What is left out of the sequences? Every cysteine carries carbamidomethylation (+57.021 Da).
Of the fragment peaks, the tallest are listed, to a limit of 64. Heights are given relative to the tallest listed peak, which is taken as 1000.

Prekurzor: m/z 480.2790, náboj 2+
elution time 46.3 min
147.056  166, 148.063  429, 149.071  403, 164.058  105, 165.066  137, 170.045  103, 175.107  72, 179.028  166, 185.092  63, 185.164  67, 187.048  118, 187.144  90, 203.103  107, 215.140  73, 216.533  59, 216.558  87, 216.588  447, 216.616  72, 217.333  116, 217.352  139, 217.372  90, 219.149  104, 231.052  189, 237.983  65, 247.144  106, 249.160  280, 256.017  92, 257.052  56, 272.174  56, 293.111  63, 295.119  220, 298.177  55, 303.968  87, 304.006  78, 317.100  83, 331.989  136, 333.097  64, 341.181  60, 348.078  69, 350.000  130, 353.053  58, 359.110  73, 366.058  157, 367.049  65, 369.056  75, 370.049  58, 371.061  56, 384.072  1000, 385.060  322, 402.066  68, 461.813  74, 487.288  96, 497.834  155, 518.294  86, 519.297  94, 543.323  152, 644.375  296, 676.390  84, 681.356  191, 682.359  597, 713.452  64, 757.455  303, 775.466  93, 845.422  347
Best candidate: TTLTSALPR
Estimated confidence: 90%
Modifications: none
Elemental formula: C41H74N12O14
Calculated mass: 958.5447 Da
Error: -1.4 ppm
Bonds covered: 4 of 8
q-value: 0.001
Protein match: isoleucine--tRNA ligase (iars2, F1QUQ0)
Precursor neutral mass: 958.543 Da
Stretches of unproven order: S5-L7, P8-R9
Fragment ions:
147.056  166 <none>, 148.063  429 <none>, 149.071  403 <none>, 164.058  105 <none>, 165.066  137 <none>, 170.045  103 <none>, 175.107  72 <a2>, 179.028  166 <none>, 185.092  63 <b2-H2O>, 185.164  67 <none>, 187.048  118 <none>, 187.144  90 <none>, 203.103  107 <b2>, 215.140  73 <none>, 216.533  59 <none>, 216.558  87 <none>, 216.588  447 <none>, 216.616  72 <none>, 217.333  116 <none>, 217.352  139 <none>, 217.372  90 <none>, 219.149  104 <none>, 231.052  189 <none>, 237.983  65 <none>, 247.144  106 <none>, 249.160  280 <none>, 256.017  92 <none>, 257.052  56 <none>, 272.174  56 <y2>, 293.111  63 <none>, 295.119  220 <none>, 298.177  55 <b3-H2O>, 303.968  87 <none>, 304.006  78 <none>, 317.100  83 <none>, 331.989  136 <none>, 333.097  64 <none>, 341.181  60 <none>, 348.078  69 <none>, 350.000  130 <none>, 353.053  58 <none>, 359.110  73 <none>, 366.058  157 <none>, 367.049  65 <none>, 369.056  75 <none>, 370.049  58 <none>, 371.061  56 <none>, 384.072  1000 <none>, 385.060  322 <none>, 402.066  68 <none>, 461.813  74 <none>, 487.288  96 <none>, 497.834  155 <none>, 518.294  86 <none>, 519.297  94 <none>, 543.323  152 <y5>, 644.375  296 <y6>, 676.390  84 <none>, 681.356  191 <none>, 682.359  597 <none>, 713.452  64 <none>, 757.455  303 <y7>, 775.466  93 <none>, 845.422  347 <none>

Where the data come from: The analysed material came from Danio rerio. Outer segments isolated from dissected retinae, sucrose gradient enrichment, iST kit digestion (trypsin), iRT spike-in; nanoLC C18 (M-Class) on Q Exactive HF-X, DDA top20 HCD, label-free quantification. Proteolysis was carried out with trypsin. Dissociation method: HCD.